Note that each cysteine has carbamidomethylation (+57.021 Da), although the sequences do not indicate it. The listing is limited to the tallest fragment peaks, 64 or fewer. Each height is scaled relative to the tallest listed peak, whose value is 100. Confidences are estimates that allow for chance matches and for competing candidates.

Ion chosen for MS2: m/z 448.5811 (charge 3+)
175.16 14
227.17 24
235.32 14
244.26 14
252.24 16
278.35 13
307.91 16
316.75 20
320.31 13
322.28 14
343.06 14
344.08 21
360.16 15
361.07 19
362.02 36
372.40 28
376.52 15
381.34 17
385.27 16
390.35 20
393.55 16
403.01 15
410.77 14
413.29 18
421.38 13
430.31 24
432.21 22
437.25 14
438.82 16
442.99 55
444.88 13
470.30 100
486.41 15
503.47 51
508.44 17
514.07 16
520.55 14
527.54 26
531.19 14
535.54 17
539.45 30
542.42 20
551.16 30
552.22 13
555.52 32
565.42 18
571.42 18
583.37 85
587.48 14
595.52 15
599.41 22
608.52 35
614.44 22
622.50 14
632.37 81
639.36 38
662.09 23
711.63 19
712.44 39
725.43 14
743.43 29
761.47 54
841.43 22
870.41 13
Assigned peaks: y3 +RSK = 390.35, y4 +L = 503.47, y4^2 = 252.24, y5 +E = 632.37, y5^2 = 316.75, y6 +E = 761.47, y6^2 = 381.34, y9^2 +PEL = 551.16, b2 +SR = 244.26, b4 +PE = 470.30, b5 +L = 583.37, b6 +E = 712.44, b7 +E = 841.43, b7^2 = 421.38, b10^2 +LRS = 599.41, b2-NH3 = 227.17, p-H2O^3 = 442.99
Top hit: SRPELEELRSK [very high]
Error: +0.7 ppm; Share of listed intensity explained: 43%; Bond coverage: 7 of 10; Taxon: Pogona vitticeps; Observed mass: 1342.721 Da; Order taken from the database: S1-R2, P3-E4, R9-S10

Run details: This sample is of Pogona vitticeps origin. Digested with trypsin. Acquisition was done on Orbitrap Fusion Lumos. Fragments were measured at unit resolution, so match them within 0.5 m/z.